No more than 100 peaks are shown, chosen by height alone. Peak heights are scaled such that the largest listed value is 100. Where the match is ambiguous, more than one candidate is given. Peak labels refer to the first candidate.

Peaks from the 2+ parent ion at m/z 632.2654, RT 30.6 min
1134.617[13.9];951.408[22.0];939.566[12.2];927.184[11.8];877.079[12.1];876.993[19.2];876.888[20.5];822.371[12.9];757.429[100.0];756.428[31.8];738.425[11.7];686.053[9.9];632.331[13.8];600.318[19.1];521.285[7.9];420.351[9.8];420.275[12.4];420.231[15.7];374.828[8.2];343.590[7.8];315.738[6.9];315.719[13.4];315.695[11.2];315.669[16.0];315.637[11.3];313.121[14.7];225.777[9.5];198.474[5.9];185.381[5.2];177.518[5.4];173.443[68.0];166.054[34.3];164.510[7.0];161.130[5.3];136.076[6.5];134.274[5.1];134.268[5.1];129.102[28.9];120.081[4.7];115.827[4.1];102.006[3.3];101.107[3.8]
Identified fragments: {"166.054": "y1", "313.121": "y2", "420.231": "b3", "822.371": "b7", "951.408": "b8", "101.107": "a1", "120.081": "F immonium", "136.076": "Y immonium"}
Rank 1: KQYSGEEEFM(ox)
Reliability: good
Alternative assignments: none in contention
Intensity explained: 18%
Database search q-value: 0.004
Protein: Unconventional myosin-Vc (MYO5C, Q9NQX4)
Location: 1456-1465
Precursor neutral mass: 1262.516 Da
Order taken from the database: K1-Y3, S4-E7

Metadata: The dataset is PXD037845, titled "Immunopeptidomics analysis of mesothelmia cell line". Sample organism: Homo sapiens. The peptides went into the measurement without being digested by a protease. Data acquired on Orbitrap Fusion.